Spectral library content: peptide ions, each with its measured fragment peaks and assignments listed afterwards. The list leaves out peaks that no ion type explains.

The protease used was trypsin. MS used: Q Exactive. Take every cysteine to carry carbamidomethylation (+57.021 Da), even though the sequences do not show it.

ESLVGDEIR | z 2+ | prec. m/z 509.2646
175.118	12	y1
199.070	13	b2-H2O
215.138	13	int(EI-CO)
217.081	2	b2
243.133	2	int(EI)
288.201	20	y2
312.153	18	b3-H2O
417.242	11	y3
532.270	2	y4
589.290	100	y5
688.357	38	y6
801.440	7	y7
Match confidence: 99%

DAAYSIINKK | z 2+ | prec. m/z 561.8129
147.112	10	y1
159.076	54	a2
187.071	100	b2
199.180	41	int(II-CO)
227.174	25	int(II)
243.144	9	int(NK)
258.107	68	b3
389.249	10	y3
433.259	10	y7^2
468.777	10	y8^2
502.332	19	y4
615.415	9	y5
702.448	78	y6
865.509	47	y7
936.550	19	y8
Match confidence: 99%

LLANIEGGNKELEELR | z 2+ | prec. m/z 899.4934
175.118	77	y1
186.086	5	int(AN)
199.179	34	a2
227.174	37	b2
228.132	6	int(NI)
288.201	33	y2
412.252	33	b4
659.363	11	y5
750.882	6	y13^2
786.399	68	y14^2
890.978	11	precursor-NH3^2
1144.587	61	y10
1273.632	100	y11
1386.716	6	y12
Match confidence: 99%